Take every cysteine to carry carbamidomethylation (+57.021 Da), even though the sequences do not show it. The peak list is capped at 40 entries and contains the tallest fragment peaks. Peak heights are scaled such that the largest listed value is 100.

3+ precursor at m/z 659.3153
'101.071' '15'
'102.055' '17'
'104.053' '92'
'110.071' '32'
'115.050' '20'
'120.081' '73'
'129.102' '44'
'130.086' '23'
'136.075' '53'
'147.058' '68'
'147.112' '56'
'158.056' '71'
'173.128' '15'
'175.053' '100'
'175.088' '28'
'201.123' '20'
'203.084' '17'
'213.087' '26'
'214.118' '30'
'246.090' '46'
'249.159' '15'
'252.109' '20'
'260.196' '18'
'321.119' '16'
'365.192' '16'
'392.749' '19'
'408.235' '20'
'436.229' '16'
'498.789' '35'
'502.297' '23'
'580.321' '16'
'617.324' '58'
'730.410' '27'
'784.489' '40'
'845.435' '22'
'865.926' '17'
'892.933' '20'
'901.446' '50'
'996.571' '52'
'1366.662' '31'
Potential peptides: {"(carb)-MALNHPYFNDLDNQIK": "high, 99%"}
Error: -0.9 ppm | Intensity explained: 67% | Cleavages seen: 9 of 15 | Neutral mass: 1974.924 Da
Ions assigned: 101.071: Imm-Q | 104.053: Imm-M | 110.071: Imm-H | 120.081: Imm-F | 129.102: y1-H2O | 130.086: y1-NH3 | 136.075: Imm-Y | 147.058: a1 | 147.112: y1 | 175.053: b1 | 246.090: b2 | 252.109: int NH | 260.196: y2 | 365.192: int LNH | 436.229: int ALNH | 502.297: y4 | 617.324: y5 | 730.410: y6 | 845.435: y7 | 865.926: y14²⁺ | 892.933: y15-NH3²⁺ | 901.446: y15²⁺ | 1366.662: y11

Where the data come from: The sample analysed here came from Homo sapiens. Enzymatic digestion was performed using trypsin. Fragmentation technique: HCD.